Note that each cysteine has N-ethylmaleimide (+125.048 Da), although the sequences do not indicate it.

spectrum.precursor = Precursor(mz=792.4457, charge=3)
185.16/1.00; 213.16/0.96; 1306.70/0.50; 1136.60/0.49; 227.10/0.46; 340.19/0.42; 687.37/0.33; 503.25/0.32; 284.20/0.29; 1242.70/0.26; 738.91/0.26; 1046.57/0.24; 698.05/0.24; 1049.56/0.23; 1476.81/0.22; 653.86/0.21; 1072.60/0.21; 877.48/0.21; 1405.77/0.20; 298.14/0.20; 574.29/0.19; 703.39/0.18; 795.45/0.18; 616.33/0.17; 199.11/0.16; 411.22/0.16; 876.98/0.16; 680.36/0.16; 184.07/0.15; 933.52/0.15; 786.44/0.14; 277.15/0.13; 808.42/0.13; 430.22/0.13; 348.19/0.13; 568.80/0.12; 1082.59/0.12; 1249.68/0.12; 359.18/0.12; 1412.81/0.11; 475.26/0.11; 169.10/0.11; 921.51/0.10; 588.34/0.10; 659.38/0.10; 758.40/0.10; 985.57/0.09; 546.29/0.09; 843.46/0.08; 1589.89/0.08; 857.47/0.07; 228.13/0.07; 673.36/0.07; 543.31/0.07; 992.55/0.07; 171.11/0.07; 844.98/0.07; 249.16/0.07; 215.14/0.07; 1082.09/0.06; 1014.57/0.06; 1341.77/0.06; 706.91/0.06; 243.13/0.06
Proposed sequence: IVAPELYIAVGISGAIQHLAGM(+15.99)K(+8.01) 99%
Mass error: -0.9 ppm | Share of listed intensity explained: 91% | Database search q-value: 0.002 | Order taken from the database: I1-V2, P4-E5, G21-K23
Fragment matches:
ion	m/z
AP internal	169.10
VA internal	171.11
a2	185.16
PE-CO internal	199.11
b2	213.16
EL-CO internal	215.14
PE internal	227.10
AVG internal	228.13
EL internal	243.13
LY-CO internal	249.16
LY internal	277.15
b3	284.20
APE internal	298.14
PEL internal	340.19
YIA internal	348.19
y3	359.18
APEL internal	411.22
y4	430.22
PELY internal	503.25
y5	543.31
y11++	568.80
PELYI internal	616.33
y13++	653.86
y6	680.36
PELYIA internal	687.37
y20+++	698.05
y14++	703.39
y15-CH4SO++	706.91
y15++	738.91
b7	786.44
y16++	795.45
y7	808.42
y17-CH4SO++	844.98
y17++	876.98
y17++ 13C	877.48
y8	921.51
y18++	933.52
y10-CH4SO	985.57
y9	992.55
y20-CH4SO++	1014.57
y20++	1046.57
y10	1049.56
y11-CH4SO	1072.60
y21++	1082.09
y21++ 13C	1082.59
y11	1136.60
y13-CH4SO	1242.70
y12	1249.68
y13	1306.70
y14-CH4SO	1341.77
y14	1405.77
y15-CH4SO	1412.81
y15	1476.81
y16	1589.89

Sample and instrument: Proteolysis: trypsin. How were the spectra acquired? On Q Exactive HF, using HCD.